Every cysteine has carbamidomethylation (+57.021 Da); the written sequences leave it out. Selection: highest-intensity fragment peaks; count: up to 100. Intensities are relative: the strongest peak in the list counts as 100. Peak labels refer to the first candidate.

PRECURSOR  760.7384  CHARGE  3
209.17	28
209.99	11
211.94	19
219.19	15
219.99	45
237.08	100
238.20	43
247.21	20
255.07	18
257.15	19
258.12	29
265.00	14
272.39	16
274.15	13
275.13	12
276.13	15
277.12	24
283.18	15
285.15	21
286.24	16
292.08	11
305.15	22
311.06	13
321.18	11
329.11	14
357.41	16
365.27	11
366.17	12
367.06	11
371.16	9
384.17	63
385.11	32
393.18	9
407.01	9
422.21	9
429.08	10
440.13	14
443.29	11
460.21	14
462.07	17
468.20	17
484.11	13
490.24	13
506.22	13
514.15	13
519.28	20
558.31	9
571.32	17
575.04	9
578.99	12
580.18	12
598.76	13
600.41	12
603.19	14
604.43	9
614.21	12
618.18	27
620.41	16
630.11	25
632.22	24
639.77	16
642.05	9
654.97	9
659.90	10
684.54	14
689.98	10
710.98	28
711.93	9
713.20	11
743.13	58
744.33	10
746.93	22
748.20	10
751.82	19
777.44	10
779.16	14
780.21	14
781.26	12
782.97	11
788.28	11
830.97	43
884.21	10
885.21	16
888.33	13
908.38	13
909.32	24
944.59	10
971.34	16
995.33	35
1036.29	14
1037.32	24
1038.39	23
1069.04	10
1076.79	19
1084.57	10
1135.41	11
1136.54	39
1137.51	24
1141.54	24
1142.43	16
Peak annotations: y2 +EK (276.13) | y4 +SV (462.07) | y5 +G (519.28) | y6 +V (618.18) | y8 +HE (884.21) | y9 +S (971.34) | y10 +L (1084.57) | y11 +G (1141.54) | y11++ (571.32) | y12++ +H (639.77) | y14++ +IT (746.93) | y16++ +PA (830.97) | y19++ +TIN (995.33) | b2 +KY (292.08) | b3 +T (393.18) | b4 +I (506.22) | b7 +NPA (788.28) | b11++ (598.76) | y18++ or b18-H2O++ (944.59) | y11 isotope (1142.43)
Putative peptide: KYTINPAITHGLSHEVGSVEK (very high)
Modified residues: none; Elemental formula: C101H162N28O32; Calculated mass: 2279.1910 Da; Precursor mass error: +1.0 ppm; Share of listed intensity explained: 20%; Backbone bonds with an ion: 14 of 20; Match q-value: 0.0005; Protein match: Urease subunit alpha (ureC, P77837); Residues: 408-428; Taxon: Bacillus subtilis; Observed mass: 2279.193 Da; Specificity: one end was not made by the enzyme; Order not fixed by the main ion series: K1-Y2, P6-A7, I8-T9, H14-E15, S18-V19, E20-K21

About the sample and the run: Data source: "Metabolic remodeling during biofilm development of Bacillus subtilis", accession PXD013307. Species sampled: Bacillus subtilis subsp. subtilis NCIB 3610 = ATCC 6051 = DSM 10. Experimental condition: strain: NCIB 3610; material: pellicle biofilm cells; time: 32 h. Proteins were cut into peptides with trypsin. These are HCD spectra. Fragments were measured at unit resolution, so match them within 0.5 m/z.